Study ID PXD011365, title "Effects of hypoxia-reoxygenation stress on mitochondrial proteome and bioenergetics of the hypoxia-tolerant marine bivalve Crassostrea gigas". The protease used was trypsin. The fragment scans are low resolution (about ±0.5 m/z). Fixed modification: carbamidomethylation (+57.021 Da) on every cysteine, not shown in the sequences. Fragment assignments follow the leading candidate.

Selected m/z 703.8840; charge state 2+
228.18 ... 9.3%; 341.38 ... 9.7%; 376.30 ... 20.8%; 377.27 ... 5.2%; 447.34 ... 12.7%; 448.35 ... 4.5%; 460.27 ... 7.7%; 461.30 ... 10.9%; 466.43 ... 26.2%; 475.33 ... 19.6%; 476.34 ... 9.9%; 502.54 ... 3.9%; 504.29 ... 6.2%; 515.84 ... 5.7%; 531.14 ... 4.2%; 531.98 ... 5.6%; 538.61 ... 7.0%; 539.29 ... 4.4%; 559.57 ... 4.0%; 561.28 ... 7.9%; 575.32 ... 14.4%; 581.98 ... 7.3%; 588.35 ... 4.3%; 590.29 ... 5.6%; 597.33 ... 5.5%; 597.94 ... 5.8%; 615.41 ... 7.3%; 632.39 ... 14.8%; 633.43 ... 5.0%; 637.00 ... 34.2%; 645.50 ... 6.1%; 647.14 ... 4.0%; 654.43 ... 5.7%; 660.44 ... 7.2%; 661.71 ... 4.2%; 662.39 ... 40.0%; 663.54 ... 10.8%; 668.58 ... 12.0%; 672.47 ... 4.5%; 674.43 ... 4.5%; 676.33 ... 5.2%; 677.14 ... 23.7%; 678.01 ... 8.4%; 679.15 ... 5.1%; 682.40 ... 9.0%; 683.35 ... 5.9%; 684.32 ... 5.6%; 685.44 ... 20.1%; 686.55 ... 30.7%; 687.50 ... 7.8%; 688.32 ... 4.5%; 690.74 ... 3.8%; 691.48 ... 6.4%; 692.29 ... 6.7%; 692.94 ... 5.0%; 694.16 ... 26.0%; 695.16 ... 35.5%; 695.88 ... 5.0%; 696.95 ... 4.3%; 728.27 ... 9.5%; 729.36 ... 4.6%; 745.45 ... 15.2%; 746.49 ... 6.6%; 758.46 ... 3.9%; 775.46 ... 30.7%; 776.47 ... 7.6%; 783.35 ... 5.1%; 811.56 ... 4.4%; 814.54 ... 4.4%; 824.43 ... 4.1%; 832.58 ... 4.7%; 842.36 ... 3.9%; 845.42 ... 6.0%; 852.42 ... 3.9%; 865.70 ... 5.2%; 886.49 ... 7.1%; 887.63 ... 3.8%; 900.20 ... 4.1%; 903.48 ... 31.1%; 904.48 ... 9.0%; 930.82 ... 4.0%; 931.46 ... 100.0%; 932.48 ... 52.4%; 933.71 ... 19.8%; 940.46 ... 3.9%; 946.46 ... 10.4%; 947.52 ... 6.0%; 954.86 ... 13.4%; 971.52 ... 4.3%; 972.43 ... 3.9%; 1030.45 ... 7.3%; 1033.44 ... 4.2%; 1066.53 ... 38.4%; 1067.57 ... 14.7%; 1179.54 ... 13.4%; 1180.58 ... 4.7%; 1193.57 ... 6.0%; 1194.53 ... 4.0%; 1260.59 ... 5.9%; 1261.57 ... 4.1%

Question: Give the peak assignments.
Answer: 461.30: y4, 575.32: y5 +N, 662.39: y6 +S, 775.46: y7 +L, 903.48: y8 +Q, 1066.53: y9 +Y, 1179.54: y10 +I, 228.18: b2 +LN, 341.38: b3 +I, 504.29: b4 +Y, 632.39: b5 +Q, 745.45: b6 +L, 832.58: b7 +S, 946.46: b8 +N, 1260.59: b11 +SNL, 758.46: y7-NH3, 886.49: y8-NH3, 615.41: b5-NH3, 814.54: b7-H2O, 695.16: parent-H2O^2, 633.43: b5 iso1, 663.54: y6 iso1, 746.49: b6 iso1, 776.47: y7 iso1, 887.63: y8-NH3 iso1, 904.48: y8 iso1, 947.52: b8 iso1, 1067.57: y9 iso1, 1180.58: y10 iso1, 1261.57: b11 iso1

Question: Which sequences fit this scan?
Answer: LNIYQLSNSNLK
Match probability: 99%
Also possible: n/a